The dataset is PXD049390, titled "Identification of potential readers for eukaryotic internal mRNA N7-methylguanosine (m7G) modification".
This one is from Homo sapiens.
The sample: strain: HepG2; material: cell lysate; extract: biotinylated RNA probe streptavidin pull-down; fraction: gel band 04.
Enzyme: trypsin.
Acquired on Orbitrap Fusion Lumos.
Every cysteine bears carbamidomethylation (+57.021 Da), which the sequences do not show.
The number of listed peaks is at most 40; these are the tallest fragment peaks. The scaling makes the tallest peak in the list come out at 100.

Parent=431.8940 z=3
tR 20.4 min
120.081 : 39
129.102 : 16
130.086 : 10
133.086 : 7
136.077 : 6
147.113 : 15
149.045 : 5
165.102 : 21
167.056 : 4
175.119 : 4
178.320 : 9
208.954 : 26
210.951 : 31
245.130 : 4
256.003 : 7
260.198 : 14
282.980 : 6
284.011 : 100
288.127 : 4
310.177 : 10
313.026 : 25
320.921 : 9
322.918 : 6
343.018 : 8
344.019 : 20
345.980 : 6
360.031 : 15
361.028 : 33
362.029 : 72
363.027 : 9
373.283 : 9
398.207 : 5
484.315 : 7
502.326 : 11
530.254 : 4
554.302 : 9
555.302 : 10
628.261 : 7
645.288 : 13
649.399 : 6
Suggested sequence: KGETNDFELLK
Reliability: confident, 99%
Also possible: none close
Calculated monoisotopic mass: 1292.6612 Da
Precursor mass error: -0.8 ppm
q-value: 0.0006
Species: Homo sapiens
Residues the ladder does not order: K1-N5
Peak labels: 147.113 is y1, 260.198 is y2, 373.283 is y3, 502.326 is y4, 649.399 is y5, 530.254 is b5, 645.288 is b6, 129.102 is y1-H2O, 130.086 is y1-NH3, 484.315 is y4-H2O, 398.207 is b4-H2O, 628.261 is b6-NH3, 120.081 is immonium F